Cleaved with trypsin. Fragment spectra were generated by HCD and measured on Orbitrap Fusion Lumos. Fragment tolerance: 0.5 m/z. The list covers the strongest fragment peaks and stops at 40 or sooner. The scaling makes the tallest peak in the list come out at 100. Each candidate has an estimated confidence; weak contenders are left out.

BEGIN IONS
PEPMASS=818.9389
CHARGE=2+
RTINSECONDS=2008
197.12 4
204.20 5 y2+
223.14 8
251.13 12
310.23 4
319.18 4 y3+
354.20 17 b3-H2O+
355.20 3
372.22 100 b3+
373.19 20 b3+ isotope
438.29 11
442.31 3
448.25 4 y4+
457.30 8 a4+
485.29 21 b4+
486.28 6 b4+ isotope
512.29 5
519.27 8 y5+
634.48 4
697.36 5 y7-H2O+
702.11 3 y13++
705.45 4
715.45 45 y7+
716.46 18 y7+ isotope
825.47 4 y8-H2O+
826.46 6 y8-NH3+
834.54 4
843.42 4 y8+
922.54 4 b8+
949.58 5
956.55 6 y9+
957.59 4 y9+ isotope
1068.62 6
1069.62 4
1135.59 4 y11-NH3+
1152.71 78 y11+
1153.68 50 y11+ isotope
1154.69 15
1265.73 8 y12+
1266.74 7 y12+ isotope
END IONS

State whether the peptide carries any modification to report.
No reportable modification.

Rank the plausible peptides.
1. AYHLPVLQPVAEDGK (prob. 0.99)

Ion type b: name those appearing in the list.
b3, b4 and b8.

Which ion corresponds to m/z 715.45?
The ion y7+ gives the peak at m/z 715.45; it corresponds to the last 7 residues (PVAEDGK), charge 1+.

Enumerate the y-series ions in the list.
y2, y3, y4, y5, y7, y8, y9, y11, y12 and y13.

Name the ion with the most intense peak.
Identity of m/z 372.22: b3+ - the first 3 residues (AYH), charge 1+.